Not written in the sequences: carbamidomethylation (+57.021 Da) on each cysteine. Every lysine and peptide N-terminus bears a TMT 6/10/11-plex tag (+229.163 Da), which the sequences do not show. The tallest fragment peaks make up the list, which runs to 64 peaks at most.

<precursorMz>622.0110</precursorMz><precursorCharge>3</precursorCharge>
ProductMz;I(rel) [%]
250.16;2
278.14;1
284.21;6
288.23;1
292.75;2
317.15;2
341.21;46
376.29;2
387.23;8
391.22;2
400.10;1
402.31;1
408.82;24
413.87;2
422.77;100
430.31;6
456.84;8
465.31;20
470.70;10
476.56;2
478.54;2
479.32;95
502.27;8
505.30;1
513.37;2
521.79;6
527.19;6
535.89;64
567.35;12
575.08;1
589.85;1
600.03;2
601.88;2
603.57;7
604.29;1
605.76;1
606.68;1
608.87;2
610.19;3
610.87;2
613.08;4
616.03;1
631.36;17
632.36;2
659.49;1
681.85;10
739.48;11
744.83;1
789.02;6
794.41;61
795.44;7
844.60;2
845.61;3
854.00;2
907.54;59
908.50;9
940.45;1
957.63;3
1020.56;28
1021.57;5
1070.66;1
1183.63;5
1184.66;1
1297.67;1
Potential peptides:
  SLHNYLLYEDVLR - confident
Mods: only the fixed ones; Molecular formula: C83[13C]4H135N20[15N]O24; Monoisotopic mass: 1863.0093 Da; Intensity explained: 83%; Bonds covered: 12 of 12; Taxon: Homo sapiens; Residues whose order the peaks leave open: none
Interpreted peaks:
387.23  y3
502.27  y4
631.36  y5
794.41  y6
907.54  y7
1020.56  y8
1183.63  y9
1297.67  y10
317.15  b1
430.31  b2
567.35  b3
284.21  b3++
341.21  b4++
844.60  b5
422.77  b5++
957.63  b6
479.32  b6++
1070.66  b7
535.89  b7++
681.85  b9++
739.48  b10++
789.02  b11++
845.61  b12++
470.70  b6-H2O++ or b6-NH3++
632.36  y5 M+1
795.44  y6 M+1
908.50  y7 M+1
1021.57  y8 M+1
1184.66  y9 M+1

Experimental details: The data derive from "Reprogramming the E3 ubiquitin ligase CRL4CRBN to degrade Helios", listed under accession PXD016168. Sampled organism(s): Homo sapiens. Sample details: run type: fraction series; strain: Jurkat; material: cells; health: T-cell acute lymphoblastic leukemia cell line; time: 4 hours; tmt channels: vehicle (DMSO) x3, ALV1 1 µM, ALV2 1 µM; fraction: 9. Digest: trypsin. Peptides were fragmented with CID and the spectra were recorded on Orbitrap Fusion Lumos. Fragment tolerance: 0.5 m/z.